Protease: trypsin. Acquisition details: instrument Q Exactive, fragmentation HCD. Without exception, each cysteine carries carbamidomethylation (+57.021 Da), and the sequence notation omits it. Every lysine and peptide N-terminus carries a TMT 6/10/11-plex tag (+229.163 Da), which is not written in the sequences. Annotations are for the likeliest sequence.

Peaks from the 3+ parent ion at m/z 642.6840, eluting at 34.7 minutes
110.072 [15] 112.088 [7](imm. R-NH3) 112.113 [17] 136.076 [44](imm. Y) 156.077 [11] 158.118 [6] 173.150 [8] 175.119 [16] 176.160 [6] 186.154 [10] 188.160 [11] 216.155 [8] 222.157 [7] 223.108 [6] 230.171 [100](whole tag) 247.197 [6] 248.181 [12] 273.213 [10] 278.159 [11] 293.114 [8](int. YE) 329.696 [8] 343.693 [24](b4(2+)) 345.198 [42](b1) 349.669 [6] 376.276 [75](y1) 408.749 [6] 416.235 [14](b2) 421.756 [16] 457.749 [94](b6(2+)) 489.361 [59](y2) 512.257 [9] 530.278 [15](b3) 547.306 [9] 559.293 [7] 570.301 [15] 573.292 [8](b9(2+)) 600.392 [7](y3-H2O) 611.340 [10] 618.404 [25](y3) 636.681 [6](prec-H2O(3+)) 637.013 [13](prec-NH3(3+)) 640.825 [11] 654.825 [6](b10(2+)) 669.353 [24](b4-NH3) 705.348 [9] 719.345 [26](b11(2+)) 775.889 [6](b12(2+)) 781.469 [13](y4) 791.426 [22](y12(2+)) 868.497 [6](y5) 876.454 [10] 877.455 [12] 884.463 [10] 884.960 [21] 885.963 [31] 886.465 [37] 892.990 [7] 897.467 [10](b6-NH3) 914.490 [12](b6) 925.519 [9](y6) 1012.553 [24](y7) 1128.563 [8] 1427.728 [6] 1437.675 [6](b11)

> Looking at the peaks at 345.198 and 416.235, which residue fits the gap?
The separation is 71.037, consistent with alanine (A) at residue mass 71.037.

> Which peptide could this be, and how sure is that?
1) DANRLN[+0.9840]SGSYELK, 0.98